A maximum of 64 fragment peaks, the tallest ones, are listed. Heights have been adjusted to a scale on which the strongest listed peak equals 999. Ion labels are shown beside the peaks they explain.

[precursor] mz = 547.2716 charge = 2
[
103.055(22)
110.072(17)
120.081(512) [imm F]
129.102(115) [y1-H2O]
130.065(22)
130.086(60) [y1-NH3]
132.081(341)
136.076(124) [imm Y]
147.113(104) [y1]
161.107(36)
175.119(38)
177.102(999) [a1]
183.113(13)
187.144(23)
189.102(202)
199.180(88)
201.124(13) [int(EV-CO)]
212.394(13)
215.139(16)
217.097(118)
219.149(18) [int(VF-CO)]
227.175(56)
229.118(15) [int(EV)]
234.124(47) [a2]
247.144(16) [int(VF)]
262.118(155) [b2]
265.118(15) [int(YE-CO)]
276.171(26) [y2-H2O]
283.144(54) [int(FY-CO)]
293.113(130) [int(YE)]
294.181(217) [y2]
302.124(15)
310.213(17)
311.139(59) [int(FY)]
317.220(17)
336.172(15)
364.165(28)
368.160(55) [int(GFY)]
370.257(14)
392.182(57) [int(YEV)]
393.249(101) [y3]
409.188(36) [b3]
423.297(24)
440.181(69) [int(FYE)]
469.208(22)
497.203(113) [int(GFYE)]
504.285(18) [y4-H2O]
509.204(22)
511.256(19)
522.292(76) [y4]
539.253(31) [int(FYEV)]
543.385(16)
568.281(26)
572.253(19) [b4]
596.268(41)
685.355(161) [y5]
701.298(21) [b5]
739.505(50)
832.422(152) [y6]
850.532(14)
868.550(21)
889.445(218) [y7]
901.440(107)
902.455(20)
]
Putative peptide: [Carbamidomethyl]-FGFYEVFK
Match probability: 85%
Precursor error: +0.6 ppm | Share of listed intensity explained: 72% | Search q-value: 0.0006 | Protein match: Solute carrier family 25 member 3 (Slc25a3, Q8VEM8) | Protein positions: 133-140 | Organism: Mus musculus | Observed mass: 1092.529 Da

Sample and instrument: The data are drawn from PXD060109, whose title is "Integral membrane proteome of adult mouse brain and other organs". The biological source of the sample is Mus musculus. Peptides were generated by digestion with trypsin.